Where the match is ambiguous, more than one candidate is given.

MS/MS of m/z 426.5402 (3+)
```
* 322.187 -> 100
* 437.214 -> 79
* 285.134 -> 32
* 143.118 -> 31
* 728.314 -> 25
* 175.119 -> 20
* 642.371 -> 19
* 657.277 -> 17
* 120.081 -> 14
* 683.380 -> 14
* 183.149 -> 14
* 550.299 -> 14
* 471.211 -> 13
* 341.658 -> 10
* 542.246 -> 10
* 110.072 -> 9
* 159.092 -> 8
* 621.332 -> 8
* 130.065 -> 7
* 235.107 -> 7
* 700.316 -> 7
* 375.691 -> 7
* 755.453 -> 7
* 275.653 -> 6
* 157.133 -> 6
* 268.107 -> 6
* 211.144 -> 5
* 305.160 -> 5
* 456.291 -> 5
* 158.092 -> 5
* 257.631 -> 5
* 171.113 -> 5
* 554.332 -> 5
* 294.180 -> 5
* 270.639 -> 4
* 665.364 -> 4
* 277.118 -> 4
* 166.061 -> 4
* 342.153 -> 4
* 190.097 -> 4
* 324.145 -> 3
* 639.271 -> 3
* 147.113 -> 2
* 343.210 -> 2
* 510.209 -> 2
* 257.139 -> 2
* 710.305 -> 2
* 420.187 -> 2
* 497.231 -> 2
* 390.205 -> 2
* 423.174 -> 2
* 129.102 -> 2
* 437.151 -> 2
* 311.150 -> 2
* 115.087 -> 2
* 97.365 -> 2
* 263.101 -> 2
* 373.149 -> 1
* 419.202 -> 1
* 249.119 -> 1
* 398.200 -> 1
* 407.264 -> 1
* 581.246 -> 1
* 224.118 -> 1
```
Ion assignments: 110.072 is H immonium, 120.081 is F immonium, 158.092 is y1-NH3, 159.092 is W immonium, 175.119 is y1, 235.107 is internal-DF-CO, 257.139 is a2, 263.101 is internal-DF, 275.653 is y4^2, 285.134 is b2, 305.160 is y2-NH3, 322.187 is y2, 324.145 is internal-HW, 373.149 is internal-WAD, 419.202 is y3-H2O, 420.187 is y3-NH3, 437.214 is y3, 471.211 is b3, 510.209 is internal-HWAD, 542.246 is b4, 550.299 is y4, 621.332 is y5, 639.271 is b5-H2O, 657.277 is b5, 700.316 is a6, 710.305 is b6-H2O, 728.314 is b6
Peptide candidates:
  FHWADALDFR - very strong
Error: -0.1 ppm
Explained intensity: 67%
Neutral mass: 1276.599 Da
Stretches of unproven order: F1-H2

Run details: The sample was taken from Paracoccus denitrificans SD1. The sample: material: cells. The protease here was trypsin. The instrument in this experiment was Orbitrap Exploris 480; ions were fragmented by HCD.